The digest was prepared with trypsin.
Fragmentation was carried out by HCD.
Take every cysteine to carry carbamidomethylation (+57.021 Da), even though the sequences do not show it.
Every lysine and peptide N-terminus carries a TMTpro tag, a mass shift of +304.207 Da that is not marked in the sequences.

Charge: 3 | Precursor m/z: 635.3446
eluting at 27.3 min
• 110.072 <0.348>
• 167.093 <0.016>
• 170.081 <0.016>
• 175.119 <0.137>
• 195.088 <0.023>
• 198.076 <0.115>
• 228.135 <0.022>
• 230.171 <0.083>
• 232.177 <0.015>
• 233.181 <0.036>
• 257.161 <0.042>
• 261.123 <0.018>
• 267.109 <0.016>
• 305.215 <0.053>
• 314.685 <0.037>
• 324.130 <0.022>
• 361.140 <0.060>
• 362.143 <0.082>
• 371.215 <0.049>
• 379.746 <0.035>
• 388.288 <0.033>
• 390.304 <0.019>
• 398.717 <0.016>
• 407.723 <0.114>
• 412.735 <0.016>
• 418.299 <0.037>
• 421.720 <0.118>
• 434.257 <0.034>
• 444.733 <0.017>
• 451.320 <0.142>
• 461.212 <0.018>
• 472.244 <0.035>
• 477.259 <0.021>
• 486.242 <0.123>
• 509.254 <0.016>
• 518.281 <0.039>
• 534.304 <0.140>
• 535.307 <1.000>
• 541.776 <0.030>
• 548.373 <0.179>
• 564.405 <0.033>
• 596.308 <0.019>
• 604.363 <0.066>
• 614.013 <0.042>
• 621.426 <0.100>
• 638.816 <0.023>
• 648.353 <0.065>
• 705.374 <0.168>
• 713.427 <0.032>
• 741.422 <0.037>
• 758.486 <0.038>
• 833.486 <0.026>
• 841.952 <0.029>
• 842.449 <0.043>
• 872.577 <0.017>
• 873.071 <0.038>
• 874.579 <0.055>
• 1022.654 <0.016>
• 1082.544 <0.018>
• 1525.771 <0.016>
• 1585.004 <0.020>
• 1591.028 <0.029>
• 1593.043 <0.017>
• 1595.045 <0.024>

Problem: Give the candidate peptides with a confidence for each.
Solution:
- IGEHM(ox)EEHGIK 0.99

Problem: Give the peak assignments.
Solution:
451.32	y1
564.41	y2
621.43	y3
758.49	y4
379.75	y4(2+)
418.30	b1
604.36	b3
741.42	b4
371.22	b4(2+)
444.73	b5(2+)
509.25	b6(2+)
1082.54	b7-CH4SO
390.30	a1
713.43	a4
614.01	prec-CH4SO(3+)
324.13	int. GEH
110.07	imm(H)
305.22	cleaved tag

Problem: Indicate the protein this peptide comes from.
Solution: Thioredoxin reductase 1, cytoplasmic (TXNRD1, Q16881, Homo sapiens), residues 386 to 396.

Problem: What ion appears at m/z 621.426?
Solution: The peak at m/z 621.426 belongs to y3, i.e. the last 3 residues (GIK), charge 1+.

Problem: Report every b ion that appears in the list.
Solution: b1, b3, b4, b5 and b6.

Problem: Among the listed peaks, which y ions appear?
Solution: y1, y2, y3 and y4.